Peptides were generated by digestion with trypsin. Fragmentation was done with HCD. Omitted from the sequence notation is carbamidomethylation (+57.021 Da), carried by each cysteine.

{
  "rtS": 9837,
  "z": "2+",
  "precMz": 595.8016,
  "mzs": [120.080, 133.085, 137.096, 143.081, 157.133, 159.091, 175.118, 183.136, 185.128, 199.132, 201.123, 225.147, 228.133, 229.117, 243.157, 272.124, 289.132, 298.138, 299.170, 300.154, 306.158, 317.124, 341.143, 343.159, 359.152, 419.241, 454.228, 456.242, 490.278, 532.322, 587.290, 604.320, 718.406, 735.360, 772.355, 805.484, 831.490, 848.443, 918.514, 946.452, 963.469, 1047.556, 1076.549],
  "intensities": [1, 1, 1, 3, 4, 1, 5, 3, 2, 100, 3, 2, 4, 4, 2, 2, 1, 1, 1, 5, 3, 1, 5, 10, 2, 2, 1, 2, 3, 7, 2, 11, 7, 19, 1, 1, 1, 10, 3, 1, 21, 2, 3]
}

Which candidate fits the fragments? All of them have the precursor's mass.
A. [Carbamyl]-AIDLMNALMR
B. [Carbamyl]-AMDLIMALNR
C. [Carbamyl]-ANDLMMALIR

Answer: A
Number of matched b and y ions: 13 for A, 4 for B and 2 for C.

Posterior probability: 99%
Fragment assignments: 175.118: y1 +R | 306.158: y2 +M | 419.241: y3 +L | 490.278: y4 +A | 604.320: y5 +N | 735.360: y6 +M | 848.443: y7 +L | 963.469: y8 +D | 1076.549: y9 +I | 228.133: b2 +[Carbamyl]-AI | 343.159: b3 +D | 456.242: b4 +L | 772.355: b7 +MNA | 289.132: y2-NH3 | 946.452: y8-NH3 | 299.170: int(NAL) | 317.124: int(MNA)